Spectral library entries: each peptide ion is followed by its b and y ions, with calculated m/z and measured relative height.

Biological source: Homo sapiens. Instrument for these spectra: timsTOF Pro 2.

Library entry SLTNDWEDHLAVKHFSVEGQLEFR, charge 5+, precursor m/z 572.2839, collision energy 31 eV
201.1234 10 b2+
322.1874 31 y2+
451.2299 62 y3+
531.2409 29 b5+
564.3140 100 y4+
749.3940 35 y6+
878.4366 11 y7+
977.5051 50 y8+
1211.6055 11 y10+

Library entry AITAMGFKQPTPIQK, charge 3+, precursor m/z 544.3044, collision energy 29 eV
275.1714 45 y2+
357.2133 26 b4+
470.2847 54 y8++
485.3082 100 y4+
488.2537 35 b5+
543.8190 50 y9++
545.2752 56 b6+
572.3297 11 y10++
586.3559 25 y5+
637.8499 11 y11++
673.3685 67 y12++
683.4086 41 y6+
692.3436 39 b7+
723.8923 36 y13++
811.4672 27 y7+
939.5622 10 y8+
948.4971 28 b9+
1086.6306 43 y9+
1143.6521 34 y10+
1274.6925 54 y11+

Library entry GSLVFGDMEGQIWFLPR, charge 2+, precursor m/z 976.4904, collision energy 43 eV
258.1448 53 b3+
272.1717 100 y2+
357.2133 55 b4+
385.2558 62 y3+
504.2816 30 b5+
532.3242 10 y4+
561.3031 22 b6+
676.3301 40 b7+
718.4035 38 y5+
807.3705 42 b8+
831.4875 47 y6+
936.4131 10 b9+
1016.5676 10 y8+
1121.4932 40 b11+
1145.6102 24 y9+
1234.5773 53 b12+
1276.6506 37 y10+
1391.6776 26 y11+
1448.6991 21 y12+
1567.7250 22 b14+
1595.7675 31 y13+

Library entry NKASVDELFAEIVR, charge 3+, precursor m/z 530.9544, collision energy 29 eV
314.1823 45 b3+
387.2714 87 y3+
500.2827 44 b5+
516.3140 77 y4+
587.3511 47 y5+
615.3097 79 b6+
734.4196 100 y6+
744.3522 41 b7+
847.5036 33 y7+
857.4363 24 b8+
1004.5048 21 b9+

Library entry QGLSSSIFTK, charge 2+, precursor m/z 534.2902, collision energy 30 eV
248.1605 100 y2+
299.1714 33 b3+
386.2034 27 b4+
395.2289 42 y3+
508.3130 11 y4+
595.3450 23 y5+
682.3770 42 y6+
769.4091 71 y7+
882.4931 21 y8+
939.5146 27 y9+

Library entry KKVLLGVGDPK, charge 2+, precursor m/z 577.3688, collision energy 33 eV
244.1656 89 y2+
356.2656 27 b3+
359.1925 100 y3+
416.2140 32 y4+
469.3497 42 b4+
515.2824 12 y5+
572.3038 72 y6+
582.4337 62 b5+
639.4552 81 b6+
685.3879 32 y7+
738.5236 78 b7+
795.5451 27 b8+
798.4720 30 y8+
897.5404 27 y9+
910.5720 93 b9+
1007.6248 41 b10+
1025.6354 78 y10+

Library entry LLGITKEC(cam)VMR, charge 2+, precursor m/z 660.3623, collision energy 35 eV
227.1754 11 b2+
284.1969 81 b3+
306.1594 53 y2+
498.3286 30 b5+
565.2585 53 y4+
626.4236 39 b6+
694.3011 100 y5+
822.3961 50 y6+
923.4437 40 y7+
1036.5278 21 y8+
1093.5493 48 y9+

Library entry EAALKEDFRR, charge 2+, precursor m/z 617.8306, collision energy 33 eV
272.1241 68 b3+
478.2885 77 y3+
593.3154 48 y4+
642.3457 55 b6+
722.3580 100 y5+
850.4530 88 y6+
1060.5422 70 b9+

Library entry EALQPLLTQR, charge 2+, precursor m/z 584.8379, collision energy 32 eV
201.0870 4 b2+
303.1775 9 y2+
314.1711 12 b3+
404.2252 6 y3+
442.2296 4 b4+
517.3093 9 y4+
630.3933 16 y5+
727.4461 100 y6+
855.5047 9 y7+
968.5887 8 y8+

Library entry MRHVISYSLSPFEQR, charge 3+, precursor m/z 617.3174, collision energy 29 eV
303.1775 26 y2+
338.6743 54 y5++
362.6998 49 b6++
382.1903 27 y6++
425.2078 12 b3+
432.2201 100 y3+
487.7475 46 b8++
524.2762 12 b4+
579.2885 33 y4+
587.8055 99 b10++
637.3603 31 b5+
676.3413 60 y5+
724.3923 16 b6+
763.3734 53 y6+
876.4574 31 y7+
887.4556 15 b7+
963.4894 43 y8+
974.4877 25 b8+
1087.5717 31 b9+
1174.6038 30 b10+
1213.5848 46 y10+
1326.6688 12 y11+